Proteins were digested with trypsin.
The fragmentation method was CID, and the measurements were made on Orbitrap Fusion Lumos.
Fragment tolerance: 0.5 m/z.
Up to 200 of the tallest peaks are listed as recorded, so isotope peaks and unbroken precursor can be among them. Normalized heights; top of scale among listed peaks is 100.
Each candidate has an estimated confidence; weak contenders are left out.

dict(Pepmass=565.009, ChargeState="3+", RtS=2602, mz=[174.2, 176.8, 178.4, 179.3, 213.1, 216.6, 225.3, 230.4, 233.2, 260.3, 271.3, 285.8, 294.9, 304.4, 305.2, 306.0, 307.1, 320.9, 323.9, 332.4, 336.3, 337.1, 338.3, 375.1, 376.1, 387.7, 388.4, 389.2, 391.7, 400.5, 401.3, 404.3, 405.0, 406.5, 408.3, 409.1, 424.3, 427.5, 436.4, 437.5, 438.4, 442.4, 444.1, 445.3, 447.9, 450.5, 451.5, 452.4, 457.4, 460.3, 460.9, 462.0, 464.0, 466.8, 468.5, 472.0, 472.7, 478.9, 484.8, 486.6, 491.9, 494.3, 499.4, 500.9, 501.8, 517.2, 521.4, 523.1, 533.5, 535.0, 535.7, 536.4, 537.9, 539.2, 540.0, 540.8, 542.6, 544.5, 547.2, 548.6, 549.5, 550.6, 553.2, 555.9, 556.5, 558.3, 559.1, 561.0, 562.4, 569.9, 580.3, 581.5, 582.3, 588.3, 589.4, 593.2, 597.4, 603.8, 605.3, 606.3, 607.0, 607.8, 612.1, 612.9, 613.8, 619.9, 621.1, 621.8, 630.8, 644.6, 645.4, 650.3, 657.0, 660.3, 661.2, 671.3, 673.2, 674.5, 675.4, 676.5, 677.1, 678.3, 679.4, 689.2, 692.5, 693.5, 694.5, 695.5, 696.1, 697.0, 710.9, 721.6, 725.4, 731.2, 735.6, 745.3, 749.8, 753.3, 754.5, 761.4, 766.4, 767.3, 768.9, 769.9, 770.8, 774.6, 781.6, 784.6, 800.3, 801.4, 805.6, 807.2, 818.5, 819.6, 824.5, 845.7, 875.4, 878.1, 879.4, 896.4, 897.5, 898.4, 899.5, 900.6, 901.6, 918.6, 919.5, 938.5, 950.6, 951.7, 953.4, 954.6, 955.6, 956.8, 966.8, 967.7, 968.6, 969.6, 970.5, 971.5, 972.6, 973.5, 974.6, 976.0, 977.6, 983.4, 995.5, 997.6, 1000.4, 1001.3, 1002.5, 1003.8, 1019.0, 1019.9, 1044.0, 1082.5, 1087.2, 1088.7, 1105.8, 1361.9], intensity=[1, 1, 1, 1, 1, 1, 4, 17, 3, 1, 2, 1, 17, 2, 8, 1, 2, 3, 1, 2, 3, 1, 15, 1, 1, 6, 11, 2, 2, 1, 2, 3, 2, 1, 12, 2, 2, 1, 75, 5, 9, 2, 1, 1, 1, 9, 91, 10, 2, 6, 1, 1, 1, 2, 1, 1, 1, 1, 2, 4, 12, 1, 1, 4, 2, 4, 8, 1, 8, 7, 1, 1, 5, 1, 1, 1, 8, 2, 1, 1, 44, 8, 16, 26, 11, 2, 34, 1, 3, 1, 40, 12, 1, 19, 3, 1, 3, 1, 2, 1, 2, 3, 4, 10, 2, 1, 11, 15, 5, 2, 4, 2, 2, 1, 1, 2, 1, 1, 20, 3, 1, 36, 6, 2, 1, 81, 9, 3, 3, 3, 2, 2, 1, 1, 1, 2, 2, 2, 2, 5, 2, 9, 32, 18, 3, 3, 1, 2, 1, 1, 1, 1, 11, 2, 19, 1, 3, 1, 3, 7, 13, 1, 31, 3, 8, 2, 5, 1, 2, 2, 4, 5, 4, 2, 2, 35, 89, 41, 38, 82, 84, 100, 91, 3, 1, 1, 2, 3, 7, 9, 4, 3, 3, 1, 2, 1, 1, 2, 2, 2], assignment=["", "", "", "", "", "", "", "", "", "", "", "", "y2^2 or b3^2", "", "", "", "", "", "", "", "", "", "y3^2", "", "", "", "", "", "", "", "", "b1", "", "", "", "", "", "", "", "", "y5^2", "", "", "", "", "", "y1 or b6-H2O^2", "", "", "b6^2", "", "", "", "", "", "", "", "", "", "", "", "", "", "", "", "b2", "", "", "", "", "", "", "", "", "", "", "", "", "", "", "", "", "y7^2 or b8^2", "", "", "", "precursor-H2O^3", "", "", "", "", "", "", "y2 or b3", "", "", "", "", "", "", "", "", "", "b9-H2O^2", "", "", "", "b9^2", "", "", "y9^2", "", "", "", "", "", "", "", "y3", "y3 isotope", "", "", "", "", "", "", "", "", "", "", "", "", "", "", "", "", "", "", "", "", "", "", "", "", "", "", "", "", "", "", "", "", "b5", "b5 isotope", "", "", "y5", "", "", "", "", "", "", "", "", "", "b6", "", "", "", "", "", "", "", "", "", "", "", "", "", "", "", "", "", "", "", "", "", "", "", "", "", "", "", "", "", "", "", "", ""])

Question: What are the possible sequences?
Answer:
1. [+304.2071]-VLATETVSHK[+304.2071] (99%)

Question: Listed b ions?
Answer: b1, b2, b5, b6 and b9.

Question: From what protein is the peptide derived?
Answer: RNA ligase 1 (RLIG1, Q8N999), residues 34 to 43.

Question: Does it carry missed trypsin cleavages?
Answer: Count: 0.